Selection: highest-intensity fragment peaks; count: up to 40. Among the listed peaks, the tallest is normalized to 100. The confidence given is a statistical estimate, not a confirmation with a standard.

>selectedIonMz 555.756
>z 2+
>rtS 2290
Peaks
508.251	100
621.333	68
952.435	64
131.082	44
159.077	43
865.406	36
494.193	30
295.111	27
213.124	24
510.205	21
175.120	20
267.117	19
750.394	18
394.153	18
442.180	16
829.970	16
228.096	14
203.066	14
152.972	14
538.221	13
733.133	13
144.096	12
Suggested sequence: GTSDELGFER
Probability: 0.99
PTMs: none | Elemental formula: C46H71N13O19 | Calculated monoisotopic mass: 1109.4989 Da | Intensity explained: 63% | Cleavages seen: 5 of 9 | Source protein: DNA, SC026 (AO090026000408, Q2UF02) | Protein positions: 80-89 | Order taken from the database: G1-T2, D4-E5, G7-E9
Peak labels: 175.120: y1, 508.251: y4, 621.333: y5, 865.406: y7, 952.435: y8, 159.077: b2, 228.096: b3-H2O, 131.082: a2, 203.066: int(SD)

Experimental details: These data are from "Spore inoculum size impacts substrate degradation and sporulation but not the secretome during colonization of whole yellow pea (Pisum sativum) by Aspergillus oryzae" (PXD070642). The study covers Lathyrus oleraceus and Aspergillus oryzae RIB40. Recorded for this sample: material: aqueous extract of colonized pea; time: 7 days; medium: whole yellow pea (solid-state fermentation). The peptides result from digestion with trypsin. Which instrument? Orbitrap Exploris 480.